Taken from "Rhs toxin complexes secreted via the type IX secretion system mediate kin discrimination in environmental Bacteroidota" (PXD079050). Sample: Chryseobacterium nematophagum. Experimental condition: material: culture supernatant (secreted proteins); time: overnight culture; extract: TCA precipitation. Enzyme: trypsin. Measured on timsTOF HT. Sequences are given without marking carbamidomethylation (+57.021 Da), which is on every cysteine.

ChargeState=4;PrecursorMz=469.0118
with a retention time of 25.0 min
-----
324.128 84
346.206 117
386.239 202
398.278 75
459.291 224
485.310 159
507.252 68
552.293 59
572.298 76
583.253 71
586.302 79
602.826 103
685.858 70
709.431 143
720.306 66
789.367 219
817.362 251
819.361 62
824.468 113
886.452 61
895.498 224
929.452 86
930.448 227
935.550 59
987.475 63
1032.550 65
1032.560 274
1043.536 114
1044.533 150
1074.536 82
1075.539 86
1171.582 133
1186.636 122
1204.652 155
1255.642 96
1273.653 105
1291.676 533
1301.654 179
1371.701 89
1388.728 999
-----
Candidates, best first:
1. SKVAVPSTAHADHLIQAK	99%
PTMs: none | Elemental formula: C82H137N25O25 | Mass error: -1.9 ppm | Share of listed intensity explained: 67% | Bonds covered: 12 of 17 | Precursor neutral mass: 1872.018 Da | Order not shown by the fragments: S1-A4, Q16-K18
Ion assignments: 324.128 -> int. HAD | 346.206 -> y3 | 386.239 -> b4 | 398.278 -> int. KVAV | 459.291 -> y4 | 485.310 -> b5 | 552.293 -> y10(2+) | 602.826 -> y11(2+) | 685.858 -> y13-H2O(2+) | 709.431 -> y6 | 824.468 -> y7 | 895.498 -> y8 | 1032.550 -> b11-NH3 | 1032.560 -> y9 | 1186.636 -> y11-H2O | 1204.652 -> y11 | 1273.653 -> y12-H2O | 1291.676 -> y12 | 1301.654 -> b13 | 1371.701 -> y13-NH3 | 1388.728 -> y13